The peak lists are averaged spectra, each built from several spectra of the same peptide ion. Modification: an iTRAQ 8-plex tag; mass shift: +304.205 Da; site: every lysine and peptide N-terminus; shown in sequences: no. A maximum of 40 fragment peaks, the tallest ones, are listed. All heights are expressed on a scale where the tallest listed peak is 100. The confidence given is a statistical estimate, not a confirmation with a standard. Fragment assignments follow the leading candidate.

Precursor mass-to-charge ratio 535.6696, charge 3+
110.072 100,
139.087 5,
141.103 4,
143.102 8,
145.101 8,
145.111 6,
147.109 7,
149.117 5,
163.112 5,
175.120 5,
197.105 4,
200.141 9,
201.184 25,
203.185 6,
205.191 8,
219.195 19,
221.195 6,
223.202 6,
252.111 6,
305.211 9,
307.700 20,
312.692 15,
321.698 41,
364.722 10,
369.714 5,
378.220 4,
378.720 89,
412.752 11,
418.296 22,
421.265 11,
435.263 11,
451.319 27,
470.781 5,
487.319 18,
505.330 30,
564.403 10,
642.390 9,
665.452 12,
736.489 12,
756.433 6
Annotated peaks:
imm. H	110.072
b4^2+	378.720
b3^2+	321.698
b2	505.330
y1	451.319
b1	418.296
b2-H2O	487.319
b3-H2O^2+	312.692
y4	736.489
y3	665.452
b5^2+	435.263
y2	564.403
tag ion	305.211
b3	642.390
internal-HN	252.111
b4	756.433
b6^2+	470.781
b4-H2O^2+	369.714
Putative peptide: LSHNIATLK (confidence 99%)
PTMs: only the fixed ones | Chemical formula: C58[13C]14H125N19[15N]2O19 | Cleavages seen: 8 of 8 | Protein: Iron-sulfur cluster carrier protein (mrp, P0AF08) | Protein positions: 87-95 | Order not shown by the fragments: none

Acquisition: The material is from Escherichia coli. Which fragmentation method? HCD.